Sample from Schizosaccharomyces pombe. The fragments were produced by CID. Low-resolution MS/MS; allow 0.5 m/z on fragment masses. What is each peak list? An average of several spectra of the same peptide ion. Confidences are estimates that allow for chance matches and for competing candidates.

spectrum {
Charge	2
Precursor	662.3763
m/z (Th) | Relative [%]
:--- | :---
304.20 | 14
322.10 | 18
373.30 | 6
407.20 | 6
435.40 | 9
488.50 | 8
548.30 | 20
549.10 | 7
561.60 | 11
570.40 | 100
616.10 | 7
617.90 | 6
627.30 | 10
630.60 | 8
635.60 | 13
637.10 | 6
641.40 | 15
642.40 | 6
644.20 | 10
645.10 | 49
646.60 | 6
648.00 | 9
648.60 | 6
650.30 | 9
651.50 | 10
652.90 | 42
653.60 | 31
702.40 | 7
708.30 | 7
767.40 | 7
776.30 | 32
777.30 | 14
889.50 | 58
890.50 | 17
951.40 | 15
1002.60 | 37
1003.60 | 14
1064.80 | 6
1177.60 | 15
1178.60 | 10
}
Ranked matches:
- ALHLLC[Carbamidomethyl]QDLLK [0.99]
Elemental formula: C59H102N16O16S; Monoisotopic mass: 1322.7380 Da; Explained intensity: 66%; Bond coverage: 8 of 10; Protein match: Large ribosomal subunit protein mL46 (mrpl17, O94398); Protein's organism: Schizosaccharomyces pombe; Stretches of unproven order: Q7-D8
What each peak is: [(304.20, "b3-H2O+"), (322.10, "b3+"), (373.30, "y3+"), (407.20, "a4+"), (435.40, "b4+"), (548.30, "b5+"), (570.40, "y9++"), (617.90, "y10-H2O++"), (627.30, "y10++"), (652.90, "p-H2O++"), (708.30, "b6+"), (776.30, "y6+"), (777.30, "y6+ isotope"), (889.50, "y7+"), (890.50, "y7+ isotope"), (951.40, "b8+"), (1002.60, "y8+"), (1003.60, "y8+ isotope"), (1177.60, "b10+"), (1178.60, "b10+ isotope")]